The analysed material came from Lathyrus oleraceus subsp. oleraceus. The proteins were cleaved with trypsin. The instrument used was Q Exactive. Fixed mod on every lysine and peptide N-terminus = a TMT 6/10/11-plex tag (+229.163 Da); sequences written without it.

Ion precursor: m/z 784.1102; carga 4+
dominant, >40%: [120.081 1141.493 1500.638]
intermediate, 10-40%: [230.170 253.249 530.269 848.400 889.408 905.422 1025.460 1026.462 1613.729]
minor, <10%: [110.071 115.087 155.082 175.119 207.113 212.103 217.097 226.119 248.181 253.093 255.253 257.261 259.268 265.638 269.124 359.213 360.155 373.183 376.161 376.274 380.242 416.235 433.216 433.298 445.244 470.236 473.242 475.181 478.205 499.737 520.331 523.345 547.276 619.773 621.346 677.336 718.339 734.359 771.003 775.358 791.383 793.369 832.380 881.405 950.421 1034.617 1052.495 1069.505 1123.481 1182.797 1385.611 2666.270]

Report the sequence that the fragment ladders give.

Precursor m/z 784.1102, charge 4+, neutral mass 3132.412 Da.

y-ion ladder, read starting at the C-terminus, from H2O plus a proton (19.018):
y1 175.119: +156.101 = R
y? 433.216: +258.097 = a gap consistent with E + E
y? 530.269: +97.053 = P
y? 677.336: +147.067 = F
y? 734.359: +57.023 = G
y? 791.383: +57.024 = G
y? 848.400: +57.017 = G
y? 905.422: +57.022 = G
y? 1052.495: +147.073 = F
Gap between the last y ion and the whole peptide (MH+): 2080.92 = residues not identified by this step

The b series goes from the N-terminus, and its starting value is a proton (1.007):
b1 359.213: +358.206 = E with the terminal +229.16
b2 416.235: +57.022 = G
b3 547.276: +131.041 = M
b? 718.339: +171.063 = maybe G + N; order not shown
b? 775.358: +57.019 = G
b? 832.380: +57.022 = G
b? 889.408: +57.028 = G
b? 1026.462: +137.054 = H
b? 1141.493: +115.031 = D
b? 1385.611: +244.118 = maybe F + P, or L/I + M; order not shown
b? 1500.638: +115.027 = D
b? 1613.729: +113.091 = L/I

Joining the ladders at b 1613.729 and y 1052.495: 468.20 = residues not identified by this step

That gives EGM{171.063}GGGHD{244.118}DL{468.20}FGGGGFP{258.097}R; these steps do not settle the rest. Any L could be I.

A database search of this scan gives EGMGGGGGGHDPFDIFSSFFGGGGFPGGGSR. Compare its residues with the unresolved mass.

Gap 171.063 -> GGG (171.064)
Gap 244.118 -> PF (244.121)
Gap 468.20 -> FSSF (468.201)
Gap 258.097 -> GGGS (258.096)
The peptide's calculated mass is 3132.399 Da.

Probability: 0.99
Peak identities:
- 110.071: Imm-H
- 120.081: Imm-F
- 155.082: int. PG
- 175.119: y_1
- 212.103: int. PGG
- 230.170: whole tag
- 253.093: int. HD
- 265.638: y_6^2
- 269.124: int. PGGG
- 359.213: b_1
- 360.155: int. DPF
- 416.235: b_2
- 433.216: y_5
- 473.242: int. PFDI
- 475.181: int. DPFD
- 530.269: y_6
- 547.276: b_3
- 619.773: b_12^2
- 677.336: y_7
- 718.339: b_6
- 734.359: y_8
- 775.358: b_7
- 791.383: y_9
- 832.380: b_8
- 848.400: y_10
- 889.408: b_9
- 905.422: y_11
- 1026.462: b_10
- 1052.495: y_12
- 1123.481: b_11-18
- 1141.493: b_11
- 1385.611: b_13
- 1500.638: b_14
- 1613.729: b_15